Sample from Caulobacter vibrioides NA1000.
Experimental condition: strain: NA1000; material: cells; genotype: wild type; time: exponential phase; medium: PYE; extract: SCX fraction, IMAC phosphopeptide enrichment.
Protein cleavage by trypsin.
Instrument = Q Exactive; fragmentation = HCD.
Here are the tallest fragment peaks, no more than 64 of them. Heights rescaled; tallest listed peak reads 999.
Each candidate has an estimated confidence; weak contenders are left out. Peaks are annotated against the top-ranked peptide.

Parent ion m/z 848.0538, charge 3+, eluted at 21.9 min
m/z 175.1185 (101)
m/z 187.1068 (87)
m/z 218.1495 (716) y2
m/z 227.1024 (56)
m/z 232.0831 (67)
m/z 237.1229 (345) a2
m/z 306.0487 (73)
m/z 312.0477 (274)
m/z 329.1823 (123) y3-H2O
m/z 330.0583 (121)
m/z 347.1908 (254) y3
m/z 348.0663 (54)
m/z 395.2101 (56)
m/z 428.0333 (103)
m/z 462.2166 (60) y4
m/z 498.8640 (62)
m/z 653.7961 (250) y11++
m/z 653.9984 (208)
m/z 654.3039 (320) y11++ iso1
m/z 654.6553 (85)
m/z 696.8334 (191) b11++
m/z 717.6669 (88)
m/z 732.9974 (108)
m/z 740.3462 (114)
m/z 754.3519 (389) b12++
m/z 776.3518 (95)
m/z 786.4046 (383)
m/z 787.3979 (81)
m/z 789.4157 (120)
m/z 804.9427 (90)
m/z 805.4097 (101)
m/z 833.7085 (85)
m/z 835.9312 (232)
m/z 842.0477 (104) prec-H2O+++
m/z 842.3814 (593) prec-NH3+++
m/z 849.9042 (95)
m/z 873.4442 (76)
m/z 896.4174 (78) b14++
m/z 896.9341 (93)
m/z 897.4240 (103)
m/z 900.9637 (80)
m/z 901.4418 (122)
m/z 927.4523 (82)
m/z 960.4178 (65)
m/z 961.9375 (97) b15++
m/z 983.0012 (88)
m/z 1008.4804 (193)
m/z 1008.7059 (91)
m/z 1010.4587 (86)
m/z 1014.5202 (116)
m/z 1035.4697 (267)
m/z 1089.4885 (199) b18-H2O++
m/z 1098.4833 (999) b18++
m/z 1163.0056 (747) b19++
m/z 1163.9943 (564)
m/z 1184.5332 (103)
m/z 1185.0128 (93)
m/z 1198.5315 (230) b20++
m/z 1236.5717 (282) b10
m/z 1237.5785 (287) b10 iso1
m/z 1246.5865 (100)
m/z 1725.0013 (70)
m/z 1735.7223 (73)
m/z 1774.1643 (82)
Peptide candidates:
1) TYEEVERTLDRDHFMSADEAK: 99%
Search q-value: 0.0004
Protein match: ATP-dependent Clp protease proteolytic subunit (clpP, B8GX16)
Protein positions: 169-189
Protein's organism: Caulobacter vibrioides
Measured neutral mass: 2541.140 Da
Stretches of unproven order: T1-D10, H13-F14, S16-A17